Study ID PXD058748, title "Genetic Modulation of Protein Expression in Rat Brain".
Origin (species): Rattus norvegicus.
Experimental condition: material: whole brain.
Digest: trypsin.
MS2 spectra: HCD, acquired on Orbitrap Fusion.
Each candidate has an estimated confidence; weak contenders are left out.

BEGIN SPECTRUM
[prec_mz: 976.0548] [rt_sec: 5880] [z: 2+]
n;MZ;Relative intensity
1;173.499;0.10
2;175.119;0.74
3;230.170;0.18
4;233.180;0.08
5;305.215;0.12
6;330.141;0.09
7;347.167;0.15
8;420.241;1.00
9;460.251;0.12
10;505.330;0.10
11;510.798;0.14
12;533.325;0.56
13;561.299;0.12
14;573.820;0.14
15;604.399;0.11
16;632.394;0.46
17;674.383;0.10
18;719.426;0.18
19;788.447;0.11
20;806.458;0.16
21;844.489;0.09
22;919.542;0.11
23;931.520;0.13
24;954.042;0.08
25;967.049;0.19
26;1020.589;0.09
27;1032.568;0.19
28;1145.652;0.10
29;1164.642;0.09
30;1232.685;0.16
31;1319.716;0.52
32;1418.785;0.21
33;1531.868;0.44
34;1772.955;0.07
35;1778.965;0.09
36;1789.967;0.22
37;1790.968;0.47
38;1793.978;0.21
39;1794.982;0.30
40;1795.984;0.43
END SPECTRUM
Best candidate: (+304.21)-DLVSSLTSGLLTIGDR, 99%
Calculated mass: 1950.0958 Da | Matched intensity: 72% | Protein: ATP-citrate synthase (Acly, P16638) | Protein positions: 918-933 | Protein's organism: Rattus norvegicus | Neutral mass: 1950.095 Da | Residues the ladder does not order: G14-D15
Peak annotations: 175.119 y1; 305.215 whole tag; 330.141 y3-NH3; 347.167 y3; 420.241 b1; 460.251 y4; 505.330 a2; 533.325 b2; 561.299 y5; 604.399 a3; 632.394 b3; 674.383 y6; 719.426 b4; 788.447 b5-H2O; 806.458 b5; 844.489 y8; 919.542 b6; 931.520 y9; 967.049 precursor-H2O 2+; 1020.589 b7; 1032.568 y10; 1145.652 y11; 1164.642 b9; 1232.685 y12; 1319.716 y13; 1418.785 y14; 1531.868 y15